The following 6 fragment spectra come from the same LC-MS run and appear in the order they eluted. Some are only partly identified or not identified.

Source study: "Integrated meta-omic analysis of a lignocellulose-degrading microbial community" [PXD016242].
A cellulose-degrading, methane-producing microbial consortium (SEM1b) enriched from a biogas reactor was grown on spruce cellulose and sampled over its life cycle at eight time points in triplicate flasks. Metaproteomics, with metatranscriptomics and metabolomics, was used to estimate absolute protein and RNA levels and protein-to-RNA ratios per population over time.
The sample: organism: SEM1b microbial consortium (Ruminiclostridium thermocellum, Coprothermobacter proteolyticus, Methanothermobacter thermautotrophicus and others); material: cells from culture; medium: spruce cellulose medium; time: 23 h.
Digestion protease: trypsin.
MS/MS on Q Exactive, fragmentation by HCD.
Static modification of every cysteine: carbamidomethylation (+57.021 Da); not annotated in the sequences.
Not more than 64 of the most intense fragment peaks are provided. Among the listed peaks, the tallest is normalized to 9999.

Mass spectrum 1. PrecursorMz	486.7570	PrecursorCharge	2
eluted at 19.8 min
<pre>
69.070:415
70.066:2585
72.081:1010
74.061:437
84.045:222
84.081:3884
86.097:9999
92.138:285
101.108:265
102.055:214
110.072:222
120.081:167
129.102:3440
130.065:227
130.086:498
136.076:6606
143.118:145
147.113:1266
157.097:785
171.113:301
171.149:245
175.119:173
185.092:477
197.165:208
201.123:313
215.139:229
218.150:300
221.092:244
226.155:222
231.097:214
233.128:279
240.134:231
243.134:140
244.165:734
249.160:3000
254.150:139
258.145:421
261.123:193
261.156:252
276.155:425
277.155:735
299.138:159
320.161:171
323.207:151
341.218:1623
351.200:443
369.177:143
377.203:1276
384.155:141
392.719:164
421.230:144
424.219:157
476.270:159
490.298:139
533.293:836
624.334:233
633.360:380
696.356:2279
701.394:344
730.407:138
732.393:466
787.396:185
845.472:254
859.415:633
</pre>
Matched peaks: 72.081 (immonium V), 74.061 (immonium T), 84.045 (immonium E-H2O), 84.081 (immonium K-NH3), 86.097 (immonium L/I), 101.108 (immonium K), 102.055 (immonium E), 129.102 (y1-H2O), 130.086 (y1-NH3), 136.076 (immonium Y), 147.113 (y1), 157.097 (int(GV)), 201.123 (int(VT)), 221.092 (int(YG)), 231.097 (int(TE)), 249.160 (a2), 258.145 (y2-H2O), 276.155 (y2), 277.155 (b2), 320.161 (int(YGV)), 377.203 (y3), 384.155 (int(YYG)), 476.270 (y4), 533.293 (y5), 696.356 (y6), 859.415 (y7)
Match: IYYGVTEK
Probability correct: 99%
Could also be: n/a
Precursor mass error: +3.1 ppm
Bonds covered: 7 of 7
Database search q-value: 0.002
Protein's organism: Acetivibrio thermocellus
Residues whose order the peaks leave open: none

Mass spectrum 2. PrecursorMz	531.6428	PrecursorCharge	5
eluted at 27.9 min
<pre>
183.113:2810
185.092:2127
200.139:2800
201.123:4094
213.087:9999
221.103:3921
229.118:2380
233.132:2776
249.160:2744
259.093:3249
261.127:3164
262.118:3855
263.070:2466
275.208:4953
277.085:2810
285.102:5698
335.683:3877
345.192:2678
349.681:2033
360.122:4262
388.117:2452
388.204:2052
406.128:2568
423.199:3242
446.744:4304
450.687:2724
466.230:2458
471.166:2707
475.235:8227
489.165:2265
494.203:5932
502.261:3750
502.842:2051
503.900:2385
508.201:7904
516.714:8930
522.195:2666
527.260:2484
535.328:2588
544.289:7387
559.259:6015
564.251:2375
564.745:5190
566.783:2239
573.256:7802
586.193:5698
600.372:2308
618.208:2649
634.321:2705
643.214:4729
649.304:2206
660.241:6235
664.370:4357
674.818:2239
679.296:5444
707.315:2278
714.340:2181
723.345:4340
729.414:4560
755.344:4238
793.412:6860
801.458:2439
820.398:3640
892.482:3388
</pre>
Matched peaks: none made
Match: none found

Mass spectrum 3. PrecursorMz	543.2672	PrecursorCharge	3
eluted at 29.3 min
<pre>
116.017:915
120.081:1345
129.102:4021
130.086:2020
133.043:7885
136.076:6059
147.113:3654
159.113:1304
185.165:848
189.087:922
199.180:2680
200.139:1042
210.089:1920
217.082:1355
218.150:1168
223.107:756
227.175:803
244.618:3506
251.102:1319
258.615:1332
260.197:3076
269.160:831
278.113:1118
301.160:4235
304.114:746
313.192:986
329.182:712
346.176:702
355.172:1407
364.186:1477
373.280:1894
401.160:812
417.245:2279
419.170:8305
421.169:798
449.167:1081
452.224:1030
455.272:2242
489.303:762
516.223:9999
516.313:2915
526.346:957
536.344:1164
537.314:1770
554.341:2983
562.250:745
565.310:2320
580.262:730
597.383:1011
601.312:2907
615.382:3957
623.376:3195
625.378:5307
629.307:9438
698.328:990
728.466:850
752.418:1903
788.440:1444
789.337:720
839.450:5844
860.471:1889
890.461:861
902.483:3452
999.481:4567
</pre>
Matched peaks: none made
Match: no confident match

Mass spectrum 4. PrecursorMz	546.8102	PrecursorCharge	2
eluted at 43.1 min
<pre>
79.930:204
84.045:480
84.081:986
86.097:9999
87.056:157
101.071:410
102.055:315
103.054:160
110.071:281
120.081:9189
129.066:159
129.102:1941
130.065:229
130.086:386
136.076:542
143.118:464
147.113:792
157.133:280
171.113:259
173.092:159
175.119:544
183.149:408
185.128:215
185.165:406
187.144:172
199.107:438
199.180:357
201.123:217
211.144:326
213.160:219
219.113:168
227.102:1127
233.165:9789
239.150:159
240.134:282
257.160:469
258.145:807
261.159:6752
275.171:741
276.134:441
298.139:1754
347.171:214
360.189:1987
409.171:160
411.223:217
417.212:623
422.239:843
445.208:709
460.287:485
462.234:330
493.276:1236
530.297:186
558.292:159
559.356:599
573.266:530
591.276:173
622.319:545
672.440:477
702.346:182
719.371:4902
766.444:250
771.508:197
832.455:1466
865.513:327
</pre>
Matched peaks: none made
Match: unknown

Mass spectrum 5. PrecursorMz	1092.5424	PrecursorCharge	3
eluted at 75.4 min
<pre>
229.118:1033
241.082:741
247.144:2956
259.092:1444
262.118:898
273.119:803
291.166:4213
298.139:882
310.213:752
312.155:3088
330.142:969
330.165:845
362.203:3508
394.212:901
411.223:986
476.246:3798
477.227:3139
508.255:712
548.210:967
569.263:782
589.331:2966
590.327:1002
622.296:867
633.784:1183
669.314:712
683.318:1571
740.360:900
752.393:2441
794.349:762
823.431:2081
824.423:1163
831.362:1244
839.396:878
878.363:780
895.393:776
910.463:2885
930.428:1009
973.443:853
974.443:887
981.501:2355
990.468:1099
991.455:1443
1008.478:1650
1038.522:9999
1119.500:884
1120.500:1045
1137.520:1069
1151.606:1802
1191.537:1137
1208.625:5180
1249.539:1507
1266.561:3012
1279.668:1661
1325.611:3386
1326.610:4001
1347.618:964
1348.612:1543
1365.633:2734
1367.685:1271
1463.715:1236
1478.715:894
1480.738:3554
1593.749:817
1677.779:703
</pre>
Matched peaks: none made
Match: unidentified

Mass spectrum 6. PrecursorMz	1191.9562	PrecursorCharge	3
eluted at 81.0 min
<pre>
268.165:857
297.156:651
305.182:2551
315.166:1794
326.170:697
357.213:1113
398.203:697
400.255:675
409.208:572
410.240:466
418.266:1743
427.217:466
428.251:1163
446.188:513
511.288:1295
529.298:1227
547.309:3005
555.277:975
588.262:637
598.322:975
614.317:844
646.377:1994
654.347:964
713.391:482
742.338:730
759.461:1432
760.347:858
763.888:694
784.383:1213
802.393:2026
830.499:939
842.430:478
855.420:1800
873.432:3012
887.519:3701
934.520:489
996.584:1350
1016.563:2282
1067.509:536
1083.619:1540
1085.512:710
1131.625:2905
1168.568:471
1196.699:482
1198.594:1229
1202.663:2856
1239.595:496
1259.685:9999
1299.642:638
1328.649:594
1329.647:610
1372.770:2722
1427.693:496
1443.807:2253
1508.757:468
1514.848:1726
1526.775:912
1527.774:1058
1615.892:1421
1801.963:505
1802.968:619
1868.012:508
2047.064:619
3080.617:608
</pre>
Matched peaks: none made
Match: none found